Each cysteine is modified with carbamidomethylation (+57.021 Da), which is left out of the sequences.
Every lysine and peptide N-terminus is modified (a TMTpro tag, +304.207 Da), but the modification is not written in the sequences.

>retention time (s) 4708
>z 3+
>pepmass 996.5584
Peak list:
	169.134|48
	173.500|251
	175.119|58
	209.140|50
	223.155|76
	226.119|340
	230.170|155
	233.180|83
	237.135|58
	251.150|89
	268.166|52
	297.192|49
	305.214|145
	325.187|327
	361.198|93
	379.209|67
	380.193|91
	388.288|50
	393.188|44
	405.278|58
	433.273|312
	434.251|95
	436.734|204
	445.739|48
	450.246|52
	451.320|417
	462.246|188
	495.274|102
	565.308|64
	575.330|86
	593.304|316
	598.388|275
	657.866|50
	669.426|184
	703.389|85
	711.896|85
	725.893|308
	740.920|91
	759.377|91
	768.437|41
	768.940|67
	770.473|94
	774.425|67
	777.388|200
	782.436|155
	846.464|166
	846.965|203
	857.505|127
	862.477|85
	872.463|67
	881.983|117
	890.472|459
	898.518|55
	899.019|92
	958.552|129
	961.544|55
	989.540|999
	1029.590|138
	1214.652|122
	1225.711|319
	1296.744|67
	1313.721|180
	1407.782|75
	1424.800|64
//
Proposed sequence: QCPSIVPQVHIQAPVATSTAFK
Chance of being right: 0.99
Calculated mass: 2986.6559 Da | Precursor mass error: -0.9 ppm | Share of listed intensity explained: 80% | Bonds covered: 18 of 21 | Source protein: GPRIN family member 3 (Gprin3, A0ABK0LZG4) | Observed mass: 2986.653 Da
Fragment annotation:
| m/z | ion |
|---|---|
| 451.320 | y1 |
| 598.388 | y2 |
| 669.426 | y3 |
| 770.473 | y4 |
| 857.505 | y5 |
| 958.552 | y6 |
| 1029.590 | y7 |
| 1225.711 | y9 |
| 1296.744 | y10 |
| 1424.800 | y11 |
| 433.273 | b1 |
| 593.304 | b2 |
| 777.388 | b4 |
| 890.472 | b5 |
| 989.540 | b6 |
| 1214.652 | b8 |
| 1313.721 | b9 |
| 725.893 | b10^2+ |
| 782.436 | b11^2+ |
| 846.464 | b12^2+ |
| 881.983 | b13^2+ |
| 1407.782 | y11-17 |
| 759.377 | b4-18 |
| 872.463 | b5-18 |
| 405.278 | a1 |
| 565.308 | a2 |
| 862.477 | a5 |
| 961.544 | a6 |
| 209.140 | internal VH-28 |
| 223.155 | internal HI-28 |
| 226.119 | internal PQ |
| 237.135 | internal VH |
| 251.150 | internal HI |
| 268.166 | internal APV |
| 325.187 | internal VPQ |
| 379.209 | internal HIQ |
| 450.246 | internal HIQA |
| 462.246 | internal PQVH |
| 575.330 | internal PQVHI |
| 703.389 | internal PQVHIQ |
| 305.214 | cleaved tag |
| 846.965 | b12^2+ isotope |

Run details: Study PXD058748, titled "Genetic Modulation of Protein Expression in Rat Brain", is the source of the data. Sample: Rattus norvegicus. The sample: material: whole brain. The enzyme used for digestion was trypsin. Peptides were fragmented with HCD and the spectra were recorded on Orbitrap Fusion.